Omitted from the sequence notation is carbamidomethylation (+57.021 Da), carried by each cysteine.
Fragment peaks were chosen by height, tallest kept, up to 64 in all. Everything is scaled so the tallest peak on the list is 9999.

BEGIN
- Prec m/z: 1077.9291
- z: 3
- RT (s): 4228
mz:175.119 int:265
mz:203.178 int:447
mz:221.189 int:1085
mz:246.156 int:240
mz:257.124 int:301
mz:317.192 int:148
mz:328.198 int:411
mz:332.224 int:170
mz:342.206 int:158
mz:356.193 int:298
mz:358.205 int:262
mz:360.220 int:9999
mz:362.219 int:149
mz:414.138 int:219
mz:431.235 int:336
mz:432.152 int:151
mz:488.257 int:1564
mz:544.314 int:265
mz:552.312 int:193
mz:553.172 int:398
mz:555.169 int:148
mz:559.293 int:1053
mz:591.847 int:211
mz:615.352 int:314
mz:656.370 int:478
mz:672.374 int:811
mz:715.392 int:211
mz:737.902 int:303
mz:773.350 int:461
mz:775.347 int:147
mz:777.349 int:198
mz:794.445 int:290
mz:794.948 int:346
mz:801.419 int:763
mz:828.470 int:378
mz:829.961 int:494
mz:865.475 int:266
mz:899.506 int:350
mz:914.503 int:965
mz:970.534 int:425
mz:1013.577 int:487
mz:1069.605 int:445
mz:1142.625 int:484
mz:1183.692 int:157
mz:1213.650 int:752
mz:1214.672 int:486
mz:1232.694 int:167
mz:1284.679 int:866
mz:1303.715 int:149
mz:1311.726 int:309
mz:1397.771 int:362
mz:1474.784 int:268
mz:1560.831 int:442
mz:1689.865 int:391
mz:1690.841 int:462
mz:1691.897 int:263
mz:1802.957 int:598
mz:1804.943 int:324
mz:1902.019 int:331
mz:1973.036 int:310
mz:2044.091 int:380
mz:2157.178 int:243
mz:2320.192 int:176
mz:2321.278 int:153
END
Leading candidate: QRLGSGSPIYLSAVLEYLAAEVLELAGNAAR
Confidence: 0.90
PTMs: none | Precursor mass error: +11.0 ppm | Matched intensity: 32% | Backbone bonds with an ion: 17 of 30 | Precursor neutral mass: 3230.765 Da | Peptide ends: one end was not made by the enzyme | Residues whose order the peaks leave open: Q1-A13, A20-E21
What each peak is: y1 175.119, y2 246.156, internal-NAA 257.124, y3 317.192, internal-LAGN 356.193, y4 431.235, y5 488.257, y6 559.293, y7 672.374, b14++ 715.392, y8 801.419, y9 914.503, y10 1013.577, y12 1213.650, y13 1284.679, y14 1397.771, y15 1560.831, y16 1689.865, y17 1802.957, y18 1902.019

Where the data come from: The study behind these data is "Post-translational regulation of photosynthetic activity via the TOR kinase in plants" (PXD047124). The origin of the sample is Nicotiana benthamiana. The protein sample was treated with trypsin for digestion. Instrument: Q Exactive; fragmentation: HCD.